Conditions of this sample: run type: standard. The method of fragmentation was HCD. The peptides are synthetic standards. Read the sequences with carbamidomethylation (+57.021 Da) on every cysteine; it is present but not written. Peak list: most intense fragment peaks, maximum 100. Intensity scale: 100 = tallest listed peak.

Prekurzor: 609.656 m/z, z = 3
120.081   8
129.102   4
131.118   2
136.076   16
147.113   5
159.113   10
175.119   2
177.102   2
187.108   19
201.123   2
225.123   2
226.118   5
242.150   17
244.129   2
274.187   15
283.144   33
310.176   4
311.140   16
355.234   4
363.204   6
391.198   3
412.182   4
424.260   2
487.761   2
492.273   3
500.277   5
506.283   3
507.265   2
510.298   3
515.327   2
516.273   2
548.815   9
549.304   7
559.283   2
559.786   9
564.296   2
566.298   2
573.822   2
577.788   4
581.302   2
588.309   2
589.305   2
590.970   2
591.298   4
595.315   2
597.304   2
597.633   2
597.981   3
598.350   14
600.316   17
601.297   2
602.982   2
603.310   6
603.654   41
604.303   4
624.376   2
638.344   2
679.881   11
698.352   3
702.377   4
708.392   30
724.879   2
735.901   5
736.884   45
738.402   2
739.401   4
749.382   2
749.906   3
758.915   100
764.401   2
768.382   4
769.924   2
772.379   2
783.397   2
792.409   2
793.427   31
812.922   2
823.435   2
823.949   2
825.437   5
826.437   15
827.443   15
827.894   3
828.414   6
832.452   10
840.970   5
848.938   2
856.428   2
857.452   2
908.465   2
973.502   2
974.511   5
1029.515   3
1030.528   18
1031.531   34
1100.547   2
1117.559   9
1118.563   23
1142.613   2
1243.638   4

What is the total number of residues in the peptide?
Number of residues: 16.

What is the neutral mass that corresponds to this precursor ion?
1825.946 Da, found by subtracting 1.00728 from the m/z and multiplying the difference by 3.

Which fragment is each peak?
- 175.119: y1 +R
- 274.187: y2 +V
- 492.273: y9^2+
- 548.815: y10^2+ +I
- 598.350: y11^2+ +V
- 679.881: y12^2+ +Y
- 708.392: y13^2+ +G
- 758.915: y14^2+ +T
- 506.283: y14^3+
- 832.452: y15^2+ +F
- 311.140: b2 +YF
- 412.182: b3 +T
- 749.906: y14-H2O^2+
- 768.382: b14-H2O^2+
- 283.144: a2
- 603.654: precursor-H2O^3+
- 120.081: imm. F
- 136.076: imm. Y

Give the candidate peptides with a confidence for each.
YFTGYVINGGPIRDVR
Confidence: confident
Runners-up: none in contention